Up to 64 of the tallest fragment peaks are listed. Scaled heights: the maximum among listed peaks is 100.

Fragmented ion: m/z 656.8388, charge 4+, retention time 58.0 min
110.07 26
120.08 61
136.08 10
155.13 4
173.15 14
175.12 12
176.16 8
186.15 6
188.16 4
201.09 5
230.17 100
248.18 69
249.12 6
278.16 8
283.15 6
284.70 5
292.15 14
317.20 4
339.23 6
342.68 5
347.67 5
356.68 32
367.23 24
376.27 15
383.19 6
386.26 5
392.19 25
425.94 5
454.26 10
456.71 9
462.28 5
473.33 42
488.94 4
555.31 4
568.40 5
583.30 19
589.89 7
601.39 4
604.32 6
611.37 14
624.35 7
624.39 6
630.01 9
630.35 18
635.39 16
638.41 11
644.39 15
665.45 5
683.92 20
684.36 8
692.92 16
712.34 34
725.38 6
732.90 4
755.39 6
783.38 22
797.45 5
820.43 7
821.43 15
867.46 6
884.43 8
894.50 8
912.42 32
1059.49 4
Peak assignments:
110.07	immonium H
120.08	immonium F
201.09	EA internal
230.17	whole tag
249.12	FT internal
283.15	b3-H2O^2
292.15	b3^2
339.23	a1
347.67	b4-H2O^2
356.68	b4^2
367.23	b1
376.27	y1
383.19	b5-H2O^2
392.19	b5^2
454.26	b2
456.71	b6^2
473.33	y2
488.94	y8^3
555.31	a3
568.40	PLK[TMT6plex] internal
583.30	b3
635.39	y7-H3PO4^2
665.45	PPLK[TMT6plex] internal
683.92	y8-H3PO4^2
712.34	b4
732.90	y8^2
755.39	a5
783.38	b5
884.43	a6
912.42	b6
1059.49	b7
Call: [TMT6plex]-HSEEAEFTPPLK[TMT6plex]C[Carbamidomethyl]S[Phospho]PK[TMT6plex]
Confidence in the match: 80%
Also possible: [TMT6plex]-HSEEAEFT[Phospho]PPLK[TMT6plex]C[Carbamidomethyl]SPK[TMT6plex] [20%]
Protein: DNA-directed RNA polymerase I subunit RPA43 (POLR1F, Q3B726)
Position in protein: 315-330
Precursor neutral mass: 2623.326 Da

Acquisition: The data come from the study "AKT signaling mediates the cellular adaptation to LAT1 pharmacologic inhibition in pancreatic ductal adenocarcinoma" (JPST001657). The analysed material came from Homo sapiens. The study asks how pancreatic cancer cells adapt to pharmacologic inhibition of the amino acid transporter LAT1. MIA PaCa-2 cells were treated with the LAT1 inhibitor JPH203, and a second experiment combined it with the AKT inhibitor MK-2206. Each experiment is one TMT-multiplexed set: the phosphoproteomics set was enriched by IMAC and run as several fractions, and the combination set was run as two runs. Proteins were subjected to digestion with trypsin. These spectra were measured on Q Exactive.